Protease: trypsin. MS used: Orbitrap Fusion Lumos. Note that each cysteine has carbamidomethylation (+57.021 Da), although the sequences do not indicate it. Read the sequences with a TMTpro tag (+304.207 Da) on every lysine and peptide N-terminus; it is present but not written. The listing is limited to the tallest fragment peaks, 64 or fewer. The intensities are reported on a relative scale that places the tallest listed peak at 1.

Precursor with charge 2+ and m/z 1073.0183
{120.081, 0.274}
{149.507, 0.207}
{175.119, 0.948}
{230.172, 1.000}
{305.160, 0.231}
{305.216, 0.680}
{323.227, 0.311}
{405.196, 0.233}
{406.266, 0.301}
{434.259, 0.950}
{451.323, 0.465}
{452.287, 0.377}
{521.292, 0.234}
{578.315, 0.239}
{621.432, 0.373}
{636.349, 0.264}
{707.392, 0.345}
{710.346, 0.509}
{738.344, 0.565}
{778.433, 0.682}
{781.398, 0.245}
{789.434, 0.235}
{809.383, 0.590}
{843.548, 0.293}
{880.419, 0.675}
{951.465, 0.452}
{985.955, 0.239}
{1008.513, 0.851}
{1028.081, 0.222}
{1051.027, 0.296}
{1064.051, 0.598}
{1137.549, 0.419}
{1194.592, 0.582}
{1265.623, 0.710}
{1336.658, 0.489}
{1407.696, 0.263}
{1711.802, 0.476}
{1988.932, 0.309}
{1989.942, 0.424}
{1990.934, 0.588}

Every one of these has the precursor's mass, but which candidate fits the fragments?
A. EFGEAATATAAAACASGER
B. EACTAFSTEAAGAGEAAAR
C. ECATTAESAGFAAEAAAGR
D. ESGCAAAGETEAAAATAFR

Candidate D, ESGCAAAGETEAAAATAFR. Matches among the b and y ions: 3 for A, 3 for B, 3 for C and 18 for D.

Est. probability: 99%
Peak annotations:
y(1)+ 175.119
y(6)+ 636.349
y(7)+ 707.392
y(8)+ 778.433
y(10)+ 1008.513
y(11)+ 1137.549
y(12)+ 1194.592
y(13)+ 1265.623
y(14)+ 1336.658
y(15)+ 1407.696
y(18)+ 1711.802
b(1)+ 434.259
b(2)+ 521.292
b(3)+ 578.315
b(4)+ 738.344
b(5)+ 809.383
b(6)+ 880.419
b(7)+ 951.465
y(2)-NH3+ 305.160
a(1)+ 406.266
a(4)+ 710.346
imm F 120.081
tag ion 305.216